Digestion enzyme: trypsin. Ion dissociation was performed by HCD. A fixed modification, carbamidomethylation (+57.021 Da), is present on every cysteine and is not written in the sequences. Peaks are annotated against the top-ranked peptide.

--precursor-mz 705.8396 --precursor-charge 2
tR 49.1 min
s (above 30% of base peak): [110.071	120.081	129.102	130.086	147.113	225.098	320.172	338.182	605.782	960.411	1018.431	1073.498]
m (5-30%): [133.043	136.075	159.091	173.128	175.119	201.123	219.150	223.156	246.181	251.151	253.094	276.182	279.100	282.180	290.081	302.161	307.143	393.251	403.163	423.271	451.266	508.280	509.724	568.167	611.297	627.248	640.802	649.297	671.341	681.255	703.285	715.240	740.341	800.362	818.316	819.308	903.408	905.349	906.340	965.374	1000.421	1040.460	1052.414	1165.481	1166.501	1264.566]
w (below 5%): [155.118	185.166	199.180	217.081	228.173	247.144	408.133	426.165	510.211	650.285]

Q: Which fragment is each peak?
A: 147.11 (y1) | 246.18 (y2) | 393.25 (y3) | 508.28 (y4) | 671.34 (y5) | 960.41 (y7) | 1073.50 (y8) | 605.78 (y9(2+)) | 649.30 (y10(2+)) | 201.12 (b2) | 338.18 (b3) | 451.27 (b4) | 611.30 (b5) | 740.34 (b6) | 903.41 (b7) | 1018.43 (b8) | 509.72 (b8(2+)) | 1264.57 (b10) | 129.10 (y1-18) | 130.09 (y1-17) | 228.17 (y2-18) | 320.17 (b3-18) | 1000.42 (b8-18) | 173.13 (a2) | 423.27 (a4) | 219.15 (int(FV-28)) | 223.16 (int(HL-28)) | 225.10 (int(SH)) | 247.14 (int(FV)) | 251.15 (int(HL)) | 290.08 (int(CE)) | 403.16 (int(LCE)) | 426.17 (int(YDF)) | 568.17 (int(CEYD)) | 110.07 (immonium H) | 120.08 (immonium F) | 133.04 (immonium C(cam)) | 136.08 (immonium Y)

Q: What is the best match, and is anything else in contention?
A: LSHLCEYDFVK
Confidence: almost certain